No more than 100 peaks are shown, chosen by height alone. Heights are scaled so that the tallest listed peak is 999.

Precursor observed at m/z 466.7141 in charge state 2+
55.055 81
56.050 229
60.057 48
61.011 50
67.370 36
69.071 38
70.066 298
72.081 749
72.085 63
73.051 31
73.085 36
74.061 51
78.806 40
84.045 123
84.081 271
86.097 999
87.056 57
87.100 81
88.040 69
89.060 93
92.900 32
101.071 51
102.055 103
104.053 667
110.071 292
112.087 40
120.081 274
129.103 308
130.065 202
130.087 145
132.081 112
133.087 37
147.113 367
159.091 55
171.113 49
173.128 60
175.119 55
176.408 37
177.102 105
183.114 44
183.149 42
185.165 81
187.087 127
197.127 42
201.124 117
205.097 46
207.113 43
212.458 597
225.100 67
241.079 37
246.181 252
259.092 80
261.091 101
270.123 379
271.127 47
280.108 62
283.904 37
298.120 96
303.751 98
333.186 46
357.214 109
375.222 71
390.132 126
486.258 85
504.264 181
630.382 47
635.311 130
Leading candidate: (pyro)-QWMEEVK, 0.99
Mods: cyclisation to pyroglutamate on the N-terminus
Calculated mass: 931.4110 Da
Error: +2.9 ppm
Matched intensity: 46%
Protein match: Phosphoketolase (FTRO_0080320, A0A3F3H105)
Order not shown by the fragments: Q1-W2
Fragment matches: imm V at 72.081, imm M at 104.053, a2 at 270.123, y1 at 147.113, y1-H2O at 129.103, imm K-NH3 at 84.081, y2 at 246.181, y4 at 504.264, y1-NH3 at 130.087, y5 at 635.311, internal MEE at 390.132, a1 at 84.045, y3-H2O at 357.214, imm E at 102.055, b2 at 298.120, y4-H2O at 486.258, y3 at 375.222, b2-H2O at 280.108, imm W at 159.091, imm Q at 101.071, a2 isotope at 271.127, imm V isotope at 73.085

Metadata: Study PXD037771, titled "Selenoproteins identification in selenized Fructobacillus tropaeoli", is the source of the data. Sample species: Fructobacillus tropaeoli. Proteolytic enzyme: trypsin. The instrument was Q Exactive HF, and the fragmentation method was HCD.